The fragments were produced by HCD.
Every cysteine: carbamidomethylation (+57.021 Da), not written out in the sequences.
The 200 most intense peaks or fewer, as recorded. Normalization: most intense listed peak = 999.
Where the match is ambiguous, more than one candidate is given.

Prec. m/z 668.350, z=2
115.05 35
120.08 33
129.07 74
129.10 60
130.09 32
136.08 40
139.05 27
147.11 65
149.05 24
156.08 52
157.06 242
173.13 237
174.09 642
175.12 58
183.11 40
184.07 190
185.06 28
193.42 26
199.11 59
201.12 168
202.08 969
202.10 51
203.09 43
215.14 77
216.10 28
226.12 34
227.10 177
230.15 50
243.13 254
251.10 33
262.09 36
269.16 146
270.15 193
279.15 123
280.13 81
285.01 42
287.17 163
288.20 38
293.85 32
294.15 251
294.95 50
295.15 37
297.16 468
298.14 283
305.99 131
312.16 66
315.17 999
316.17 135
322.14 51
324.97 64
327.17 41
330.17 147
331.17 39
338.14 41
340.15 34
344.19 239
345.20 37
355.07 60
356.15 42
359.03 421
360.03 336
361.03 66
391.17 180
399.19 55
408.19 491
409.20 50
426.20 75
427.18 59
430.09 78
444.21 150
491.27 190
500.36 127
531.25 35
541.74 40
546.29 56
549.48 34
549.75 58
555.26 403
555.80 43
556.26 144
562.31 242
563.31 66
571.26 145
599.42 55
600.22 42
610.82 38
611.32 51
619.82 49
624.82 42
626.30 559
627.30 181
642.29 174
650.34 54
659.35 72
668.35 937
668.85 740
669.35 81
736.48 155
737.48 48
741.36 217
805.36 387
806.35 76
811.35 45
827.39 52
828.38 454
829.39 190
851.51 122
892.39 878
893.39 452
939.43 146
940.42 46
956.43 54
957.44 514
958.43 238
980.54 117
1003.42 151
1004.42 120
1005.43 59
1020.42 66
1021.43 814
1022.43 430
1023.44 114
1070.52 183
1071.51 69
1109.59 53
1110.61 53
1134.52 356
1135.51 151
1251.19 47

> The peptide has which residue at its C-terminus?
H = histidine.

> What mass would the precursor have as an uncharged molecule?
1334.685 Da. Working: subtract the proton mass 1.00728 from the m/z, then multiply by 2.

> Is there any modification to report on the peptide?
Yes, it has carbamylation on the N-terminus.

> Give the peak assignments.
156.08 y1+ | 174.09 a2+ | 184.07 b2-H2O+ | 202.08 b2+ | 203.09 b2+ isotope | 287.17 a3+ | 297.16 b3-H2O+ | 312.16 internal-LES-H2O | 315.17 b3+ | 316.17 b3+ isotope | 330.17 internal-LES | 426.20 b4-H2O+ | 444.21 b4+ | 531.25 b5+ | 659.35 precursor-H2O++ | 668.35 precursor++ | 668.85 precursor++ isotope | 669.35 precursor++ 2nd isotope

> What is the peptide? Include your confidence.
1. [+43.0058]-SALESHIRSRH (good)

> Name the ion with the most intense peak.
The peak at m/z 315.17 belongs to b3+, i.e. the first 3 residues (SAL), charge 1+.